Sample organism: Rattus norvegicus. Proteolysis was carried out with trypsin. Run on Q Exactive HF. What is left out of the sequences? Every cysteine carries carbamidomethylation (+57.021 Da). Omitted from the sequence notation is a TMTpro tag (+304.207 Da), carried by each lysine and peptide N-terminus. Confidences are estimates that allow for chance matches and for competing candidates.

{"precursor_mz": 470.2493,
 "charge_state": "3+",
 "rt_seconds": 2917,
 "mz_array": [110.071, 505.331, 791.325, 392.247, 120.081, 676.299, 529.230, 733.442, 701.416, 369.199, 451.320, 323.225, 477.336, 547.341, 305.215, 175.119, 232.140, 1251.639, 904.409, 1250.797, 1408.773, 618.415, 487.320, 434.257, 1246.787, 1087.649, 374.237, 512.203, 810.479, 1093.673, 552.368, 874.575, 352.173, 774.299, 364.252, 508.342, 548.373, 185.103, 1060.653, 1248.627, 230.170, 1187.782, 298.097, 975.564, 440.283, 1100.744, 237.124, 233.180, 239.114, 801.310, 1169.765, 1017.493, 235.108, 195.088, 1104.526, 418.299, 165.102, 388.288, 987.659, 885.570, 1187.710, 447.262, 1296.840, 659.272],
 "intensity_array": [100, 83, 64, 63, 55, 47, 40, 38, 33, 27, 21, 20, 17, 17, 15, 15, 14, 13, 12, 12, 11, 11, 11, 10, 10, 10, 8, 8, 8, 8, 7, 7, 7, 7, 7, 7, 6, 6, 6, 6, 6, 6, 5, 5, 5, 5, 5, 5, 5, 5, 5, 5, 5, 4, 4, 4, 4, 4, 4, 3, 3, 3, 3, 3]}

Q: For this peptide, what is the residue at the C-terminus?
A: R, that is, arginine.

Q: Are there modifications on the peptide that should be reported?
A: Modifications to report: none.

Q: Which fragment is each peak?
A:
y1	175.12
y2	232.14
y3	369.20
y3++	185.10
y4	529.23
y5	676.30
y6	791.33
y7	904.41
y8	1017.49
b1	392.25
b2	505.33
b3	618.42
b4	733.44
y3-NH3	352.17
y4-NH3	512.20
y5-NH3	659.27
y6-NH3	774.30
b2-H2O	487.32
a1	364.25
a2	477.34
int HG	195.09
int CH	298.10
immonium H	110.07
immonium F	120.08
whole tag	305.22

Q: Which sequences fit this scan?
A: SLIDFCHGR, 99%

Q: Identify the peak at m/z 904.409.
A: Peak m/z 904.409 -> y7: the last 7 residues (IDFCHGR), charge 1+.

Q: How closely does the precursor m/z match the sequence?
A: +0.5 ppm, based on a calculated m/z of 470.2491.

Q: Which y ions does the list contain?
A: y1, y2, y3, y4, y5, y6, y7 and y8.